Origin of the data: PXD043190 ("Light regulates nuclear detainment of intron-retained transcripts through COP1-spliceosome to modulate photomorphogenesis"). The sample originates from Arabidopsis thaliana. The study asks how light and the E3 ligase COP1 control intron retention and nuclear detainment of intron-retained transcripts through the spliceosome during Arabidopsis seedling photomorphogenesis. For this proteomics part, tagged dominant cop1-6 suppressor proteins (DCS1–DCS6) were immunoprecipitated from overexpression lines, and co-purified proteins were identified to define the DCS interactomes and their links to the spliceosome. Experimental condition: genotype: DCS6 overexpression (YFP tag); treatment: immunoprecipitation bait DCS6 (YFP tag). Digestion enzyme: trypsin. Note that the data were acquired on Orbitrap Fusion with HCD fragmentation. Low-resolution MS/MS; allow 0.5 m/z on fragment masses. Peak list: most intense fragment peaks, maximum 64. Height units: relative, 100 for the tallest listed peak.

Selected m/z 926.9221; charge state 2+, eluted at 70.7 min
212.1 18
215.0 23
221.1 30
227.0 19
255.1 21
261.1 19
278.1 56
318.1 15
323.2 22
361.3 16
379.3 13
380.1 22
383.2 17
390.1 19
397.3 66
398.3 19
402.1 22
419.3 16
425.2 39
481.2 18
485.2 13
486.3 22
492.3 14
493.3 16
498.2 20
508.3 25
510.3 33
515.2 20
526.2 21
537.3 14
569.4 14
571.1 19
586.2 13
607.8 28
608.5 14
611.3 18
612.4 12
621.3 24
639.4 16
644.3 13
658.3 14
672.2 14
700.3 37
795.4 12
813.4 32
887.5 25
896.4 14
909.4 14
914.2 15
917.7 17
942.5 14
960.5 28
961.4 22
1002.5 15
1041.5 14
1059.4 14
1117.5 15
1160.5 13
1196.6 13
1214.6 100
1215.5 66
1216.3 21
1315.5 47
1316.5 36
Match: GYGFITPDDGGEELFVH
Match confidence: 0.99
Elemental formula: C85H117N19O28
Error: -1.0 ppm
Bonds covered: 12 of 16
Peak assignments:
y2	255.1
y3	402.1
y4	515.2
y5	644.3
y8	887.5
y9	1002.5
y10	1117.5
y11	1214.6
y11 2+	607.8
y12	1315.5
y12 2+	658.3
b2	221.1
b3	278.1
b4	425.2
b6	639.4
y7-NH3	813.4
b6-H2O	621.3
a4	397.3
a5	510.3
a6	611.3
y11 M+1	1215.5
y12 M+1	1316.5